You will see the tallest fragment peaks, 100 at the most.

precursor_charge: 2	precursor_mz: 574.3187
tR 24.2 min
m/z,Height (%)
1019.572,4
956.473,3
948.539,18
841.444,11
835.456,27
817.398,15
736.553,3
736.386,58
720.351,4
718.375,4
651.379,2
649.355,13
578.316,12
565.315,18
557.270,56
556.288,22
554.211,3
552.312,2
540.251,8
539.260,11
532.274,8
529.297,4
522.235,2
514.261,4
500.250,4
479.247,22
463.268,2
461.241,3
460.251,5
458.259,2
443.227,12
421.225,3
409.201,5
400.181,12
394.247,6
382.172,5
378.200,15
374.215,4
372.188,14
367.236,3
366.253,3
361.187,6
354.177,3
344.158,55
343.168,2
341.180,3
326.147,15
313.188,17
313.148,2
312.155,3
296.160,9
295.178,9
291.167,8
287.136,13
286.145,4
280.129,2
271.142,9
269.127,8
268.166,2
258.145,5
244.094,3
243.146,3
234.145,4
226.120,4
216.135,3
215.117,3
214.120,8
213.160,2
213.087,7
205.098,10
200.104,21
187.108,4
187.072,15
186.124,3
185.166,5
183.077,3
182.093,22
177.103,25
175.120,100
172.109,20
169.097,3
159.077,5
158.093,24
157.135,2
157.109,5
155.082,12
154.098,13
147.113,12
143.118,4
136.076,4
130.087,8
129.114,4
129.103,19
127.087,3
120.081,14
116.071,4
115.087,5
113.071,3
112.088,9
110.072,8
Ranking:
  QALVSAVTSGSK [confident]
PTMs: none
Theoretical neutral mass: 1146.6245 Da
Explained intensity: 35%
Bond coverage: 11 of 11
Precursor neutral mass: 1146.623 Da
Residues the ladder does not order: none
Annotation: y1-18 = 129.10, y1-17 = 130.09, y1 = 147.11, a2 = 172.11, b2-18 = 182.09, b2-17 = 183.08, b2 = 200.10, y2-18 = 216.14, y2 = 234.15, internal VSA = 258.15, y3 = 291.17, b3-18 = 295.18, b3-17 = 296.16, b3 = 313.19, y4 = 378.20, b4-18 = 394.25, y5-18 = 461.24, y5 = 479.25, b6-18 = 552.31, precursor-18^2+ = 565.32, y6 = 578.32, y7 = 649.36, b7-18 = 651.38, y8-18 = 718.38, y8 = 736.39, y9 = 835.46, y10 = 948.54, y11 = 1019.57

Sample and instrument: Protease for the digest: trypsin. Peptide fragmentation: HCD.